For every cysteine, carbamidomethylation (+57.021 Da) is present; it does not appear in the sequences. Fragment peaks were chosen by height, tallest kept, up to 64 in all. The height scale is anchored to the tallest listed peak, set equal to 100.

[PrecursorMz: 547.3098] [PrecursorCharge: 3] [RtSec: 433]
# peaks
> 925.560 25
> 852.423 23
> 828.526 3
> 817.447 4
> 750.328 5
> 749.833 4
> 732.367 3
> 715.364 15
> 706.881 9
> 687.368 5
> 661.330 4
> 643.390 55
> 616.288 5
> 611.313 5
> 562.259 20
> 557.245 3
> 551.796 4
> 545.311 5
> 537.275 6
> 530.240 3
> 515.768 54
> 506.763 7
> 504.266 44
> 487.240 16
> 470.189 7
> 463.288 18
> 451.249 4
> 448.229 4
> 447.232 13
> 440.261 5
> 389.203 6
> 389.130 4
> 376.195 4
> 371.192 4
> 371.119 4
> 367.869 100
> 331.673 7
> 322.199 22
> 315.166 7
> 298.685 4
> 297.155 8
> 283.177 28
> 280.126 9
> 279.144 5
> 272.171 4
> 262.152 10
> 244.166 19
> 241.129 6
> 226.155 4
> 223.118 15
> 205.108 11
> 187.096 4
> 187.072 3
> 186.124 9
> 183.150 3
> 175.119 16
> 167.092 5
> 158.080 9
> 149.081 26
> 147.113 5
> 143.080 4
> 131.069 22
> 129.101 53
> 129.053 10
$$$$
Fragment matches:
y1 175.12
y6 643.39
y6 2+ 322.20
y9 925.56
y9 2+ 463.29
y14 2+ 706.88
b7 715.36
b13-NH3 2+ 611.31
a7 687.37
internal PGK 283.18
internal ADDS 389.13
Peptide: KVADDSVPGKPGSVKR, 0.90
Mods: none | Molecular formula: C70H122N22O23 | Calculated monoisotopic mass: 1638.9053 Da | Explained intensity: 25% | Cleavages seen: 4 of 15 | Species: Mus musculus | Neutral mass: 1638.908 Da

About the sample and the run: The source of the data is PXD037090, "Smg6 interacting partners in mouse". The sample was obtained from Mus musculus. Experimental condition: material: testis lysate; treatment: immunoprecipitation with anti-SMG6. For digestion, trypsin was used. Note that the data were acquired on LTQ Orbitrap Elite with HCD fragmentation.